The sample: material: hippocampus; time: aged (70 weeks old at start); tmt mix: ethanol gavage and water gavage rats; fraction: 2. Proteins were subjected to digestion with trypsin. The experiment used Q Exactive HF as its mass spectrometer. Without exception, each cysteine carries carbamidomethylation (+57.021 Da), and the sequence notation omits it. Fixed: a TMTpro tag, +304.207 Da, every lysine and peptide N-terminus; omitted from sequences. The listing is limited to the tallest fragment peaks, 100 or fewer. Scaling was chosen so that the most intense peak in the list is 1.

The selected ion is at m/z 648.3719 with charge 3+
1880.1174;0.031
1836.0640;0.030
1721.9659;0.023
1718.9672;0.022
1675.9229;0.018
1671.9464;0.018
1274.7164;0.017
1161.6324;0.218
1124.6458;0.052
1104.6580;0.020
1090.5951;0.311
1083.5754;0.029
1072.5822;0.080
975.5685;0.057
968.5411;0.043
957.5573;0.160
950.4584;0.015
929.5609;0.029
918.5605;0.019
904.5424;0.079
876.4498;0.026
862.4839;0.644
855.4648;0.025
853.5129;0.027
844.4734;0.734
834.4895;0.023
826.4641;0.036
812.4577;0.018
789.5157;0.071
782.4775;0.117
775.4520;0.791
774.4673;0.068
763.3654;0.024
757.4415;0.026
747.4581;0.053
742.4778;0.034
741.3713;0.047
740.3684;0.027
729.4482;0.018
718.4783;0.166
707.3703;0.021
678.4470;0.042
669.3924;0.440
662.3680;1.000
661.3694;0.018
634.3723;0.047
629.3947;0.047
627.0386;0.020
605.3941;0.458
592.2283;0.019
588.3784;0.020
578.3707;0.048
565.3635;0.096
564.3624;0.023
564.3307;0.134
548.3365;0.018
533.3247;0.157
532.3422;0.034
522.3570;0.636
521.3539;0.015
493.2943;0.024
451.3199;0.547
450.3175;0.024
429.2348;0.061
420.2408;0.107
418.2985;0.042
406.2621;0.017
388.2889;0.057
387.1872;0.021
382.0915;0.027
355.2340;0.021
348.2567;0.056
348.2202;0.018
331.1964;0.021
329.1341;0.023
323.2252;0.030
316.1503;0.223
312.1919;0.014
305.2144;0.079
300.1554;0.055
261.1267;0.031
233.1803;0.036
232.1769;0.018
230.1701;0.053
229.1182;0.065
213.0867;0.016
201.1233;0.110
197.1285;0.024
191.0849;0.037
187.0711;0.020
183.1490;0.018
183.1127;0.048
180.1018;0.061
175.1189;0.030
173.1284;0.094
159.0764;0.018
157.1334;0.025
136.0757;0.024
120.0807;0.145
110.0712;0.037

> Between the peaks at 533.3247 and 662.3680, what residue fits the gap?
The spacing comes out at 129.0433. That corresponds to glutamate (E), residue mass 129.0426.

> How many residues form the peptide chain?
Its length is 12 residues.

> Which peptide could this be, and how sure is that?
DLEISIDALM[Oxidation]AK
Probability correct: 99%
Lower-ranked matches: -

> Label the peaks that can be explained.
451.3199: y1, 522.3570: y2, 669.3924: y3, 782.4775: y4, 853.5129: y5, 968.5411: y6, 420.2408: b1, 533.3247: b2, 662.3680: b3, 775.4520: b4, 862.4839: b5, 975.5685: b6, 1090.5951: b7, 1161.6324: b8, 1274.7164: b9, 605.3941: y3-CH4SO, 718.4783: y4-CH4SO, 789.5157: y5-CH4SO, 904.5424: y6-CH4SO, 1104.6580: y8-CH4SO, 757.4415: b4-H2O, 844.4734: b5-H2O, 957.5573: b6-H2O, 1072.5822: b7-H2O, 634.3723: a3, 747.4581: a4, 834.4895: a5, 627.0386: prec-CH4SO+++, 159.0764: int. DA-CO, 173.1284: int. IS-CO, 183.1127: int. IS-H2O, 187.0711: int. DA, 201.1233: int. IS, 229.1182: int. ID, 261.1267: int. LM[Oxidation], 300.1554: int. IDA, 316.1503: int. SID, 387.1872: int. SIDA, 429.2348: int. ISID, 305.2144: cleaved tag